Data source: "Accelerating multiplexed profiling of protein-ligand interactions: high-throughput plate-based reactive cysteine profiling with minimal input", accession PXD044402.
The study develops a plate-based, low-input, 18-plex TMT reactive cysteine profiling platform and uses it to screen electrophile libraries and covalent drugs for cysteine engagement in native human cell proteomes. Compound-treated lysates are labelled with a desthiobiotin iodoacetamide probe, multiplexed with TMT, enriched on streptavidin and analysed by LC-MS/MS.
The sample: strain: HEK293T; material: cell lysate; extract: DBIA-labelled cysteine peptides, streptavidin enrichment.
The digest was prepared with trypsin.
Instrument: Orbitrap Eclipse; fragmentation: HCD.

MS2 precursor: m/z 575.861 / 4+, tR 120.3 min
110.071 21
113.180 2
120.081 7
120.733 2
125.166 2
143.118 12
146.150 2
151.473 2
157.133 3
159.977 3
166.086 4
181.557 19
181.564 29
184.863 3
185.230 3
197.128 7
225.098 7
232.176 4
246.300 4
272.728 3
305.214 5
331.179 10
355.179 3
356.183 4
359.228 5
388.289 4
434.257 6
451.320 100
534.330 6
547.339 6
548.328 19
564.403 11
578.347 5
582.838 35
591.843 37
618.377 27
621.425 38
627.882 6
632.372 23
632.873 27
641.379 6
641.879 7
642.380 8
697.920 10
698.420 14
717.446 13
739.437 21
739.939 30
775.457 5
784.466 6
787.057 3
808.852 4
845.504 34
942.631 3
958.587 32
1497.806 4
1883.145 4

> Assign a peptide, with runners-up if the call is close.
1. (+304.21)-EIAVQIHSVITAIGIK(+304.21), secure

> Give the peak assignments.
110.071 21 imm. H
113.180 2 ?
120.081 7 ?
120.733 2 ?
125.166 2 ?
143.118 12 ?
146.150 2 ?
151.473 2 ?
157.133 3 ?
159.977 3 ?
166.086 4 ?
181.557 19 ?
181.564 29 ?
184.863 3 ?
185.230 3 ?
197.128 7 ?
225.098 7 int HS
232.176 4 ?
246.300 4 ?
272.728 3 ?
305.214 5 tag ion
331.179 10 ?
355.179 3 ?
356.183 4 ?
359.228 5 ?
388.289 4 ?
434.257 6 b1
451.320 100 y1
534.330 6 ?
547.339 6 b2
548.328 19 b7(2+)
564.403 11 y2
578.347 5 ?
582.838 35 b8-H2O(2+)
591.843 37 b8(2+)
618.377 27 b3
621.425 38 y3
627.882 6 ?
632.372 23 b9-H2O(2+)
632.873 27 b9-H2O(2+) isotope
641.379 6 b9(2+)
641.879 7 b9(2+) isotope
642.380 8 b9(2+) 2nd isotope
697.920 10 b10(2+)
698.420 14 b10(2+) isotope
717.446 13 b4
739.437 21 b11-H2O(2+)
739.939 30 b11-H2O(2+) isotope
775.457 5 ?
784.466 6 ?
787.057 3 ?
808.852 4 ?
845.504 34 b5
942.631 3 ?
958.587 32 b6
1497.806 4 ?
1883.145 4 ?

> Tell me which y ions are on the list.
y1, y2 and y3.